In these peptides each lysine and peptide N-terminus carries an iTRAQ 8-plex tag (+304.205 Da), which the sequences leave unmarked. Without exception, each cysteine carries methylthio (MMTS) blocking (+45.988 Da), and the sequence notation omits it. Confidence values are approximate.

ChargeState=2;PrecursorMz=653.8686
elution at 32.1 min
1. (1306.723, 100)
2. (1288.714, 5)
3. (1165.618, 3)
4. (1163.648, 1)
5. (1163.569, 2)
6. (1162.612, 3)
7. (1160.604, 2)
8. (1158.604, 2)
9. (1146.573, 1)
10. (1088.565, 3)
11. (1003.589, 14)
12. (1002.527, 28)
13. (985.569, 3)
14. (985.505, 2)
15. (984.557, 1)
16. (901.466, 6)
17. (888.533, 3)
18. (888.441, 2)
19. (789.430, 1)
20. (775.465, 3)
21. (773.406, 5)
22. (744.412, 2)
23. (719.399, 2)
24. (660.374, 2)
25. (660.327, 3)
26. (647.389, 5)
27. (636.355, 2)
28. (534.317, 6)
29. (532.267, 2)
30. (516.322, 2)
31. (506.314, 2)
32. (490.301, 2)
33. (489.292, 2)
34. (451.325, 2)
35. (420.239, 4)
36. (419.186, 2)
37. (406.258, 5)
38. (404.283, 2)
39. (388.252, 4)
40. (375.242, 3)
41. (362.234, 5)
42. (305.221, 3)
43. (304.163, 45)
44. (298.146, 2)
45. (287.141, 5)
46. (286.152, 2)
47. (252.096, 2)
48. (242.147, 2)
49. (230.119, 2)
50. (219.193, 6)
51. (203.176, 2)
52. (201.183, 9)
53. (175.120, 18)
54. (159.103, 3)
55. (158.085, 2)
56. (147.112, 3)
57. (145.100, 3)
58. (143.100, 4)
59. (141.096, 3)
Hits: {"TQLQLDER": "99%"}
PTMs: only the fixed ones
Molecular formula: C48[13C]7H95N16[15N]O19
Cleavages seen: 7 of 7
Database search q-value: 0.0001
Organism: Homo sapiens
Precursor neutral mass: 1305.723 Da
Residues the ladder does not order: none
Peak assignments: 175.12 is y1 | 304.16 is y2 | 419.19 is y3 | 532.27 is y4 | 660.33 is y5 | 773.41 is y6 | 901.47 is y7 | 406.26 is b1 | 534.32 is b2 | 647.39 is b3 | 775.47 is b4 | 888.53 is b5 | 1003.59 is b6 | 286.15 is y2-18 | 985.57 is b6-18 | 506.31 is a2 | 1306.72 is prec

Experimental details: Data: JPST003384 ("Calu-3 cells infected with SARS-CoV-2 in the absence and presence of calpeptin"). The sample under study is from Homo sapiens. Recorded for this sample: strain: Calu-3; material: cells. The sample was digested using trypsin. Which instrument? TripleTOF 5600.